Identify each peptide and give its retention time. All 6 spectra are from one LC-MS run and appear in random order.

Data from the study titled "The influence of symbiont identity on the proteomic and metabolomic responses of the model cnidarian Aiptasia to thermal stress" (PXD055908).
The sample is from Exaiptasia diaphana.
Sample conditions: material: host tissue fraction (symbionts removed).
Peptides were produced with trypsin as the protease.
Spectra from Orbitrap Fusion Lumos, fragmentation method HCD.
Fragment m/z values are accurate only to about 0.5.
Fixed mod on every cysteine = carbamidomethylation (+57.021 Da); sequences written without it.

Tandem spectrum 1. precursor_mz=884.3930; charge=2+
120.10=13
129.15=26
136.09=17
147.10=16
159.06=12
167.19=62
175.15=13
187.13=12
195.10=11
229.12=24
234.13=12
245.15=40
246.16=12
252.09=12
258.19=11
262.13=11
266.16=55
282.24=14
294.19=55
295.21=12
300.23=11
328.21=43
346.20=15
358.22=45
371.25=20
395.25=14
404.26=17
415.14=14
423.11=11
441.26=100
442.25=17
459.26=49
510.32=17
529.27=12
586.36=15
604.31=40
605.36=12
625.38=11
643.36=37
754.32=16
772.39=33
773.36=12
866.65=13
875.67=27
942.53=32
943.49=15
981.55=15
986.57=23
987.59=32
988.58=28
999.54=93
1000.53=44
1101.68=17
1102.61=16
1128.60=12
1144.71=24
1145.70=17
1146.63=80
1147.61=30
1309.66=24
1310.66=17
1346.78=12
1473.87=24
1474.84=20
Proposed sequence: [+42.0106]-ADETYFGGIEGGGTHSK
Conf.: very high
Peak identities: b4-H2O at 441.26, y11 at 999.54, y12 at 1146.63, b4 at 459.26, b3 at 358.22, y11 isotope at 1000.53, b5-H2O at 604.31, y7 at 643.36, y8 at 772.39, y10 at 942.53, y12 isotope at 1147.61, parent-H2O^2 at 875.67, y1-H2O at 129.15, y13 at 1309.66, b2 at 229.12, y3 at 371.25, y13 isotope at 1310.66, b4-H2O isotope at 442.25, Y immonium at 136.09, y1 at 147.10, y6 at 586.36, y11-H2O at 981.55, y10 isotope at 943.49, F immonium at 120.10, b5-H2O isotope at 605.36, y2 at 234.13, y12-H2O at 1128.60, y5 at 529.27, y8 isotope at 773.36, y7-H2O at 625.38
RT (min): 44.6

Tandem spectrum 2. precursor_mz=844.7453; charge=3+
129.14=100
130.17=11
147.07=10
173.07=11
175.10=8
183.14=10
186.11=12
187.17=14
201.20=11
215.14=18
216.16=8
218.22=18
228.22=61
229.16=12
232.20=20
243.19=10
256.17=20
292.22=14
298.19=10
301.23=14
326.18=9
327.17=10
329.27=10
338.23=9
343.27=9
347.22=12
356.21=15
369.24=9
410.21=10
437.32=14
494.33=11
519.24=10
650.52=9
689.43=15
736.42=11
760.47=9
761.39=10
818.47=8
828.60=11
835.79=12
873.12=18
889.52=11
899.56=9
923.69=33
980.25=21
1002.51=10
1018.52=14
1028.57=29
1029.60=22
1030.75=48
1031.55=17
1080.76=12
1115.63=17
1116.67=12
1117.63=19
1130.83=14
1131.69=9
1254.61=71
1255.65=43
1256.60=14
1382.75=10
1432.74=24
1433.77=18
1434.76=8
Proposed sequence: GAGSTVTITAQYKPEEYNQFEAK
Conf.: very high
Peak identities: b2 at 129.14, y10 at 1254.61, y17^2 at 1030.75, y10 isotope at 1255.65, y15^2 at 923.69, y8 at 1028.57, y8 isotope at 1029.60, y16^2 at 980.25, y2 at 218.22, y14^2 at 873.12, b5-H2O at 356.21, y19^2 at 1130.83, b3 at 186.11, y3 at 347.22, y4 at 494.33, y13-H2O^2 at 828.60, y2-NH3 at 201.20, y6 at 736.42, y3-H2O at 329.27, y11 at 1382.75, y1 at 147.07, a9 at 760.47, y7 at 899.56
RT (min): 44.1

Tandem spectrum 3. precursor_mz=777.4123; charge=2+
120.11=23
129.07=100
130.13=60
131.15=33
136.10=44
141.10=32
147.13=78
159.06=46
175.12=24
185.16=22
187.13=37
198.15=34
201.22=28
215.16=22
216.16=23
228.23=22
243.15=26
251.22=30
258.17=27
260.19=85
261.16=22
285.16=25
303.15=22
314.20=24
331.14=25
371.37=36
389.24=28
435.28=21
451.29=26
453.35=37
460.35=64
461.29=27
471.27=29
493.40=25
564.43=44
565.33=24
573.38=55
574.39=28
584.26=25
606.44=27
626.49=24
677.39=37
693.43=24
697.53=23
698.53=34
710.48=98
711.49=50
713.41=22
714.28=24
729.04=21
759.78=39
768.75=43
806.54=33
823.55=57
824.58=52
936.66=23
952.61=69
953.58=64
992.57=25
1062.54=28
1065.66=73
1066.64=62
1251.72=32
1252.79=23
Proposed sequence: GTGSGELEIHLAEIK
Conf.: very high
Peak identities: y1-H2O at 129.07, y6 at 710.48, y2 at 260.19, y1 at 147.13, y9 at 1065.66, y8 at 952.61, y4 at 460.35, y9 isotope at 1066.64, y7 at 823.55, y5 at 573.38, y6 isotope at 711.49, b2 at 159.06, parent-H2O^2 at 768.75, b3-H2O at 198.15, y13^2 at 698.53, y11 at 1251.72, b2-H2O at 141.10, b6-H2O at 471.27, y5 isotope at 574.39, y3 at 389.24, y4 isotope at 461.29, y2-NH3 at 243.15, b4-H2O at 285.16, b7-H2O at 584.26, y6-NH3 at 693.43, y11^2 at 626.49, y11 isotope at 1252.79, b3 at 216.16, b4 at 303.15, b8-H2O at 713.41
RT (min): 42.7

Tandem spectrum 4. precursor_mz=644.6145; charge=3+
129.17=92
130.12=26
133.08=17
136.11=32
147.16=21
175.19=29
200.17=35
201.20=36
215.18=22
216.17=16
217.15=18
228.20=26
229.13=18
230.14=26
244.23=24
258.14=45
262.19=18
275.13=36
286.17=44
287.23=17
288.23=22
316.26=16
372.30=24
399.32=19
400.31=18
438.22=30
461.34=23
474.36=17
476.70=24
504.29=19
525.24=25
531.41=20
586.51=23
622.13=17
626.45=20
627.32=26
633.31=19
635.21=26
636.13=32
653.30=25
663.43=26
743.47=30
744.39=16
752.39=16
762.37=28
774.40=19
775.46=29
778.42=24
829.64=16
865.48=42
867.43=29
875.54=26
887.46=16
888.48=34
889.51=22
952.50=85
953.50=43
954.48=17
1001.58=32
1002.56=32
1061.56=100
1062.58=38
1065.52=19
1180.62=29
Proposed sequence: CNYSQVDISSDSDAKDK
Conf.: very high
Peak identities: y1-H2O at 129.17, y9 at 952.50, b2-NH3 at 258.14, y9 isotope at 953.50, y8 at 865.48, b2 at 275.13, Y immonium at 136.11, b3 at 438.22, b7 at 867.43, y11 at 1180.62, b5-H2O or b11^2 at 635.21, y6 at 663.43, b5 at 653.30, b4 at 525.24, y9^2 at 476.70, y2-H2O at 244.23, y7 at 778.42, y3-H2O at 372.30, y4 at 461.34, y1 at 147.16, b11-H2O^2 at 626.45, y10 at 1065.52, y2 at 262.19, a1 at 133.08, y15^2 at 829.64, b6 at 752.39
RT (min): 22.7

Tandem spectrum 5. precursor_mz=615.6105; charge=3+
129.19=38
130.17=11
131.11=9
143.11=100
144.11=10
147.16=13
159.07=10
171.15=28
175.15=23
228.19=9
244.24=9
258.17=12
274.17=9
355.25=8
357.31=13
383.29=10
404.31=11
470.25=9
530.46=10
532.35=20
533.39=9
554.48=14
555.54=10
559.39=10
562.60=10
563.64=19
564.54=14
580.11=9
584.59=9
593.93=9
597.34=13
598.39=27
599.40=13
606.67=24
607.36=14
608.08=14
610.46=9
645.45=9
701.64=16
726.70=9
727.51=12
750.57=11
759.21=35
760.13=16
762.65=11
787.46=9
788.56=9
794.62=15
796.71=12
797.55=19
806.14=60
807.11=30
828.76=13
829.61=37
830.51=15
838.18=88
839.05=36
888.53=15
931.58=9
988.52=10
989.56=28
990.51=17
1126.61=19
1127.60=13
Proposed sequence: AVSADM[+15.9949]QHTENIQNDR
Conf.: very high
Peak identities: a2 at 143.11, y14^2 at 838.18, y12^2 at 759.21, b2 at 171.15, y8 at 989.56, y1 at 175.15, y4 at 532.35, y9 at 1126.61, y8 isotope at 990.51, y11^2 at 701.64, y13^2 at 794.62, y7 at 888.53, y9 isotope at 1127.60, b3 at 258.17, y3 at 404.31, y4 isotope at 533.39, b9-H2O^2 at 470.25, y5 at 645.45
RT (min): 14.8

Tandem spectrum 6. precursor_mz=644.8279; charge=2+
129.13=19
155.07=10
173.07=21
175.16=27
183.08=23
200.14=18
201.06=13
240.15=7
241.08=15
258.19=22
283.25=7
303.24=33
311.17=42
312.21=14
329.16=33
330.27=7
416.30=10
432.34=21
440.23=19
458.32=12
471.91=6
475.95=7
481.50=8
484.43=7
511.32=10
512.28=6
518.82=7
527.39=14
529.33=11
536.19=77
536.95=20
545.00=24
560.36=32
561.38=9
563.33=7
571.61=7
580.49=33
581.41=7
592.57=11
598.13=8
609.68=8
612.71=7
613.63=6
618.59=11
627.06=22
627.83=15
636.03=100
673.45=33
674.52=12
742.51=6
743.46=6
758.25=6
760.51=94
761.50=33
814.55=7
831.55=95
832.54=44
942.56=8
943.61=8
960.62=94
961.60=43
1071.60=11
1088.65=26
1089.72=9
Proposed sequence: EAQEASLQEKR
Conf.: very high
Peak identities: parent-H2O^2 at 636.03, y7 at 831.55, y6 at 760.51, y8 at 960.62, y7 isotope at 832.54, y8 isotope at 961.60, b3-H2O at 311.17, y10^2 at 580.49, y6 isotope at 761.50, b3 at 329.16, y2 at 303.24, y5 at 673.45, y4 at 560.36, y1 at 175.16, y9 at 1088.65, y9^2 at 545.00, b2-H2O at 183.08, y3 at 432.34, a2 at 173.07, b4-H2O at 440.23, y5 isotope at 674.52, b4 at 458.32, b5 at 529.33, y9-NH3 at 1071.60, b5-H2O at 511.32, y7^2 at 416.30, y4 isotope at 561.38, y9 isotope at 1089.72, y8-H2O at 942.56, y7-NH3 at 814.55, y6-H2O at 742.51, y8-H2O^2 at 471.91
RT (min): 11.8